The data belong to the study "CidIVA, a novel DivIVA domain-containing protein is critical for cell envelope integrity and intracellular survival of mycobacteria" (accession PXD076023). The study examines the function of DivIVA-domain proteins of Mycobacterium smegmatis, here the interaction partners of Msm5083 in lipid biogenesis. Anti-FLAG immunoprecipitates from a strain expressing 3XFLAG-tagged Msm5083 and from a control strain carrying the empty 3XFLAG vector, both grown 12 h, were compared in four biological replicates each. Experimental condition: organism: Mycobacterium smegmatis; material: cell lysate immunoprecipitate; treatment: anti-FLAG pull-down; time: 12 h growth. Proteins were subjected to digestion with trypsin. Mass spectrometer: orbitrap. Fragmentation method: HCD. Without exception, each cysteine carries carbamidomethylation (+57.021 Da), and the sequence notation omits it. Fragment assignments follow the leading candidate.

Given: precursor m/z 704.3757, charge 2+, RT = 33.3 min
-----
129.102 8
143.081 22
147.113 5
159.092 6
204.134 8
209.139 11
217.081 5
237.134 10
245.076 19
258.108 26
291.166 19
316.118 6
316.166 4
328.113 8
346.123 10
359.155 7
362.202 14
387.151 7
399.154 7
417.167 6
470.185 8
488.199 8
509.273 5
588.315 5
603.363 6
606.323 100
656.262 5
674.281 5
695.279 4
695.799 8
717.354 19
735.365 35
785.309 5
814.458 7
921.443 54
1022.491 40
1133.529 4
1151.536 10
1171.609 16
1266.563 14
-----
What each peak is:
y11: 1171.61
a2: 209.14
b2: 237.13
y8: 814.46
Leading candidate: HVDEIGGVPVVMR, 0.60
Measured neutral mass: 1406.737 Da
Likely interfering peptide: AADETWEPFASGK, charge 2, m/z 704.82; its peaks: b2 143.08, y1 147.11, y2 204.13, b3 258.11, y3 291.17, y4 362.20, b4 387.15, b5 488.20, y5 509.27, y6 606.32, b6 674.28, y7 735.37, y8 921.44, y9 1022.49, y10 1151.54, y11 1266.56